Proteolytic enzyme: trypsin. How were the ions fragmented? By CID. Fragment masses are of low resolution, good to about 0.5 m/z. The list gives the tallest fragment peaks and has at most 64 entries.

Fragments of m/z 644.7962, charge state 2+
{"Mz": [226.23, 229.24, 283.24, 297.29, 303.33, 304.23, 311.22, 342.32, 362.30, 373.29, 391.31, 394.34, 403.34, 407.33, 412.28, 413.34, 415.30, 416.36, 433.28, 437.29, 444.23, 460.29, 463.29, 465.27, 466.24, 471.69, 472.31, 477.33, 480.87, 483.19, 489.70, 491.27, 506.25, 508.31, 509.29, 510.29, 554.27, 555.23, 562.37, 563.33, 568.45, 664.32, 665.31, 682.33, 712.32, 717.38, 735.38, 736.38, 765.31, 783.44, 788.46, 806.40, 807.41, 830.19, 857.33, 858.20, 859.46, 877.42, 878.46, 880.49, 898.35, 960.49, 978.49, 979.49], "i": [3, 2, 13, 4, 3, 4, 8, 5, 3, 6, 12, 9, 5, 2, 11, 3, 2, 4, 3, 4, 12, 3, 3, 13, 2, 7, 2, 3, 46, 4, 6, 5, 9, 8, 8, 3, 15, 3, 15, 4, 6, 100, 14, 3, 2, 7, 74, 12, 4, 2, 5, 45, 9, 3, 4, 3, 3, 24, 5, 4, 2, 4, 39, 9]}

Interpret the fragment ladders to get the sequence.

Precursor m/z = 644.7962, charge = 2+, neutral mass = 1287.578 Da.

The y ions, taken from the C-terminus, build up from water plus a proton (19.018):
y2 304.23: +285.21 = a gap, perhaps E + R, or V + W
y3 391.31: +87.08 = S
y4 506.25: +114.94 = D
y6 664.32: +158.07 = a gap, perhaps A + S, or G + T
y7 735.38: +71.06 = A
y8 806.40: +71.02 = A
y9 877.42: +71.02 = A
y10 978.49: +101.07 = T
Gap between the last y ion and the whole peptide (MH+): 310.10 = a gap, perhaps F + Y, or M(+15.99) + Y

Beginning at a proton (1.007), read the b ions from the N-terminus:
b2 311.22: +310.21 = a gap, perhaps F + Y, or M(+15.99) + Y
b3 412.28: +101.06 = T
b4 483.19: +70.91 = A
b5 554.27: +71.08 = A
b? 682.33: +128.06 = a gap, perhaps K/Q, or A + G
b? 783.44: +101.11 = T
b? 898.35: +114.91 = D
Difference between MH+ less water and the last b ion: 372.22 = perhaps W + W

Given the precursor mass, the b ion at 682.33 and the y ion at 664.32 break bonds that are 57.06 apart: G

What the steps support is <310.21>TAAAGTDS<285.21>; they leave the rest open.

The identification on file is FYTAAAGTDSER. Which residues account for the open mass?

FY accounts for the 310.21 gap (calc. 310.132).
ER accounts for the 285.21 gap (calc. 285.144).
Its calculated mass is 1287.573 Da, and the precursor gives 1287.578.

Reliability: 99%
Marked peaks: y2 = 304.23; y3 = 391.31; y4 = 506.25; y6 = 664.32; y7 = 735.38; y8 = 806.40; y9 = 877.42; y10 = 978.49; b2 = 311.22; b3 = 412.28; b4 = 483.19; b5 = 554.27; b7 = 682.33; b8 = 783.44; b9 = 898.35; y3-18 = 373.29; y7-18 = 717.38; y8-18 = 788.46; y9-18 = 859.46; y10-18 = 960.49; y10-18^2 = 480.87; y11-18^2 = 562.37; b3-18 = 394.34; b4-18 = 465.27; b8-18 = 765.31; b9-18 = 880.49; a2 = 283.24; b3 iso1 = 413.34; b5 iso1 = 555.23; y6 iso1 = 665.31; y7 iso1 = 736.38; y8 iso1 = 807.41; y9 iso1 = 878.46; y10 iso1 = 979.49